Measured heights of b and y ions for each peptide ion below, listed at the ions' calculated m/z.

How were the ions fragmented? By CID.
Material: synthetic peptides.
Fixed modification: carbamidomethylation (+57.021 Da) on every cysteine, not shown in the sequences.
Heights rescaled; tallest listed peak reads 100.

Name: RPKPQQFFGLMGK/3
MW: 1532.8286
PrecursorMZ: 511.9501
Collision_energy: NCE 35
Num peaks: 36
147.113 2 y1
168.091 1 y3 2+
204.134 33 y2
224.633 2 y4 2+
240.158 1 b4 2+
253.144 2 y5 2+
254.161 66 b2
304.187 6 b5 2+
326.678 3 y6 2+
335.175 28 y3
368.217 7 b6 2+
382.256 24 b3
400.212 5 y7 2+
441.751 25 b7 2+
448.259 19 y4
479.309 9 b4
505.280 67 y5
528.271 3 y9 2+
543.796 19 b9 2+
576.797 49 y10 2+
600.338 100 b10 2+
607.367 20 b5
640.845 19 y11 2+
652.349 98 y6
665.858 48 b11 2+
689.371 26 y12 2+
694.369 33 b12 2+
735.426 7 b6
799.417 70 y7
882.494 5 b7
927.476 22 y8
1029.563 1 b8
1055.534 2 y9
1086.584 1 b9
1152.587 9 y10
1199.668 2 b10

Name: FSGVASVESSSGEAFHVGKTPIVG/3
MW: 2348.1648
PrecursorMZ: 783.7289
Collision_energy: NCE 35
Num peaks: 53
235.108 1 b2
288.192 1 y3
292.129 2 b3
336.208 1 y7 2+
385.245 4 y4
391.198 5 b4
454.272 1 y9 2+
462.235 5 b5
486.292 2 y5
527.806 1 y10 2+
549.267 2 b6
563.324 2 y11 2+
614.387 3 y6
627.846 2 y12 2+
648.335 6 b7
656.356 7 y13 2+
671.409 8 y7
699.872 11 y14 2+
743.388 15 y15 2+
770.477 2 y8
777.378 1 b8
786.904 2 y16 2+
790.355 1 b16 2+
839.889 2 b17 2+
851.426 68 y17 2+
864.410 2 b9
868.400 1 b18 2+
900.960 32 y18 2+
907.536 6 y9
932.447 1 b19 2+
944.476 70 y19 2+
951.442 2 b10
979.995 100 y20 2+
982.971 2 b20 2+
1029.529 5 y21 2+
1031.497 2 b21 2+
1038.474 2 b11
1054.604 2 y10
1058.039 21 y22 2+
1088.039 3 b22 2+
1095.495 1 b12
1101.556 4 y23 2+
1125.641 2 y11
1137.574 1 b23 2+
1224.538 1 b13
1254.684 1 y12
1295.575 1 b14
1311.706 1 y13
1398.738 1 y14
1442.643 1 b15
1485.770 1 y15
1572.802 1 y16
1701.844 1 y17

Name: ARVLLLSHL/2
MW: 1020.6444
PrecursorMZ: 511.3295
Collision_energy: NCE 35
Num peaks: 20
220.653 1 b4 2+
228.146 2 b2
235.142 1 y4 2+
269.161 28 y2
277.195 1 b5 2+
327.214 2 b3
333.737 1 b6 2+
348.226 1 y6 2+
356.193 24 y3
440.298 7 b4
445.782 100 b8 2+
469.277 11 y4
475.811 1 y8 2+
553.382 15 b5
582.361 5 y5
666.466 50 b6
695.445 2 y6
753.498 72 b7
794.513 5 y7
890.557 7 b8

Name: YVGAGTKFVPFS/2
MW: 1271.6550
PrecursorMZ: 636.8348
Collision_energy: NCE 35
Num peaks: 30
253.118 2 y2
263.139 7 b2
320.160 3 b3
339.184 1 b7 2+
350.171 54 y3
362.705 1 y6 2+
391.198 3 b4
412.719 1 b8 2+
413.229 1 y7 2+
448.219 2 b5
449.239 3 y4
462.253 1 b9 2+
477.258 1 y9 2+
505.769 2 y10 2+
510.779 5 b10 2+
549.267 2 b6
555.303 1 y11 2+
584.313 11 b11 2+
596.308 1 y5
677.362 2 b7
724.403 3 y6
824.430 3 b8
825.451 4 y7
882.472 14 y8
923.499 100 b9
953.509 2 y9
1010.531 36 y10
1020.551 1 b10
1109.599 1 y11
1167.620 1 b11

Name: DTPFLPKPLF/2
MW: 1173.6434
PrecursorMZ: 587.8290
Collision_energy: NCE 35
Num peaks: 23
166.086 1 y1
217.082 1 b2
279.170 1 y2
301.189 1 y5 2+
314.135 1 b3
376.223 3 y3
400.221 1 b7 2+
431.265 1 y7 2+
448.747 1 b8 2+
461.203 2 b4
479.792 100 y8 2+
504.318 1 y4
505.289 1 b9 2+
530.315 1 y9 2+
574.287 16 b5
601.371 31 y5
671.340 1 b6
714.455 5 y6
799.435 1 b7
861.523 2 y7
896.488 1 b8
958.576 5 y8
1009.572 4 b9

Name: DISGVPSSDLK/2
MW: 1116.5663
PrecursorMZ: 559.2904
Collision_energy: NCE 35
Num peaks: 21
229.118 9 b2
260.197 1 y2
316.150 3 b3
323.674 1 y6 2+
373.172 4 b4
373.208 4 y7 2+
375.224 1 y3
445.235 11 y9 2+
462.256 1 y4
472.240 58 b5
501.777 1 y10 2+
549.288 1 y5
569.293 1 b6
646.341 100 y6
656.325 1 b7
743.357 1 b8
745.409 3 y7
802.430 10 y8
858.384 1 b9
889.463 47 y9
971.468 1 b10

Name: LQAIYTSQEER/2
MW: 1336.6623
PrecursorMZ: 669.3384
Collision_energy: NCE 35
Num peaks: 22
242.150 21 b2
304.162 4 y2
313.187 30 b3
426.271 23 b4
433.204 6 y3
456.707 1 y7 2+
513.249 1 y8 2+
548.767 1 y9 2+
561.263 10 y4
589.334 12 b5
612.796 4 y10 2+
648.295 19 y5
690.382 5 b6
749.342 40 y6
777.414 2 b7
905.473 3 b8
912.406 100 y7
1025.490 29 y8
1034.515 5 b9
1096.527 74 y9
1163.558 4 b10
1224.585 1 y10

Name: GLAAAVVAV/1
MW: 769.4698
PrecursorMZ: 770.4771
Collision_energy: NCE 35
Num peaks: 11
242.150 1 b3
288.192 1 y3
313.187 1 b4
384.224 3 b5
458.297 1 y5
483.293 12 b6
529.334 1 y6
582.361 39 b7
600.372 16 y7
653.398 100 b8
713.456 1 y8

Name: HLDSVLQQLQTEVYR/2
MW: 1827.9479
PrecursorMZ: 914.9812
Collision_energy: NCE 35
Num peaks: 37
251.150 1 b2
338.182 10 y2
366.177 12 b3
397.214 1 b7 2+
437.251 18 y3
453.209 5 b4
461.243 1 b8 2+
552.278 21 b5
566.293 13 y4
581.814 1 b10 2+
582.804 1 y9 2+
632.338 1 b11 2+
639.346 1 y10 2+
665.362 35 b6
667.341 39 y5
696.859 1 b12 2+
732.396 1 y12 2+
746.394 1 b13 2+
793.420 34 b7
795.400 45 y6
827.925 1 b14 2+
846.452 6 y14 2+
908.484 32 y7
921.479 7 b8
1034.563 32 b9
1036.542 67 y8
1162.621 28 b10
1164.601 77 y9
1263.669 9 b11
1277.685 100 y10
1376.753 13 y11
1392.712 15 b12
1463.785 40 y12
1491.780 15 b13
1578.812 75 y13
1654.844 10 b14
1691.896 8 y14

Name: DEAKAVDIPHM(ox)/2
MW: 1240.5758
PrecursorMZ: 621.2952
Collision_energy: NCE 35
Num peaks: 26
245.077 10 b2
258.127 1 b5 2+
303.112 29 y2
316.114 9 b3
364.176 2 y6 2+
365.174 1 b7 2+
400.165 99 y3
421.716 1 b8 2+
444.209 10 b4
463.742 18 y8 2+
470.243 6 b9 2+
499.260 100 y9 2+
513.249 70 y4
515.246 20 b5
538.772 36 b10 2+
563.782 30 y10 2+
614.314 14 b6
628.276 12 y5
727.344 37 y6
729.341 83 b7
798.381 59 y7
842.425 58 b8
926.476 6 y8
939.478 6 b9
997.514 4 y9
1076.537 8 b10

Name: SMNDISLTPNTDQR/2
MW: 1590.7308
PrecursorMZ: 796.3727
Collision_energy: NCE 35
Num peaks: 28
303.178 5 y2
333.123 1 b3
416.201 1 y7 2+
418.204 2 y3
448.150 6 b4
516.259 3 y9 2+
519.252 3 y4
561.234 12 b5
572.801 1 y10 2+
630.315 10 y11 2+
633.295 2 y5
648.266 5 b6
687.336 3 y12 2+
730.348 100 y6
752.857 2 y13 2+
761.350 14 b7
831.396 66 y7
862.398 23 b8
944.480 16 y8
959.450 1 b9
1031.512 52 y9
1073.493 2 b10
1144.596 4 y10
1174.541 2 b11
1259.623 3 y11
1289.568 4 b12
1373.666 1 y12
1417.626 1 b13

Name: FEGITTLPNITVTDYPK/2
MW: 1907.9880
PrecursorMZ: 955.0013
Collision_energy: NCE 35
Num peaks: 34
277.118 1 b2
334.140 2 b3
407.229 1 y3
447.224 2 b4
522.256 1 y4
525.777 1 y9 2+
548.271 1 b5
574.303 1 y10 2+
623.304 4 y5
630.845 1 y11 2+
649.319 3 b6
681.369 1 y12 2+
722.372 1 y6
762.403 10 b7
788.435 1 y14 2+
816.946 1 y15 2+
823.420 6 y7
859.456 1 b8
881.467 1 y16 2+
973.499 1 b9
1050.547 2 y9
1086.583 1 b10
1147.599 100 y10
1187.631 1 b11
1260.683 14 y11
1286.699 1 b12
1361.731 10 y12
1387.747 1 b13
1462.779 16 y13
1502.774 1 b14
1575.863 1 y14
1632.884 1 y15
1665.837 1 b15
1761.927 1 y16